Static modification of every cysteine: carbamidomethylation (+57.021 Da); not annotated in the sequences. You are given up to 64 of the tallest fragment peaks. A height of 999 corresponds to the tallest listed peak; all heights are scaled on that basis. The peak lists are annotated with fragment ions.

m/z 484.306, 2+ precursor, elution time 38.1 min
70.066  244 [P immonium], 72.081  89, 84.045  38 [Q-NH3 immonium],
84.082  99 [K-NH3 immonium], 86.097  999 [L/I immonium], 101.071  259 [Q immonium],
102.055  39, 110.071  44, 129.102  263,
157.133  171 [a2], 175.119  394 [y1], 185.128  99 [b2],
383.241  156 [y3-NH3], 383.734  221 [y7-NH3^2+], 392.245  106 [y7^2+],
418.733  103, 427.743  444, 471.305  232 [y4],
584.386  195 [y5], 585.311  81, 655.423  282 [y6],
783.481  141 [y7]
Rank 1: IAQALAKPR (prob. 99%)
Chemical formula: C43H78N14O11
Intensity explained: 77%
Backbone bonds with an ion: 5 of 8
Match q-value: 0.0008
From protein: NAD(FAD)-utilizing dehydrogenase (PP_4765, Q88DQ8)
Residues: 283-291
Measured neutral mass: 966.597 Da
Residues whose order the peaks leave open: I1-A2, A6-P8

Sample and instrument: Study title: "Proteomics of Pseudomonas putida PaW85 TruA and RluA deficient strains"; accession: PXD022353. Species of origin: Pseudomonas putida KT2440. Sample details: strain: PaW85 (KT2440 isogenic); material: whole cells; genotype: wild type; medium: M9 glucose + casamino acids; time: mid-log phase. The peptides come from proteins digested with trypsin. Spectra from LTQ Orbitrap XL.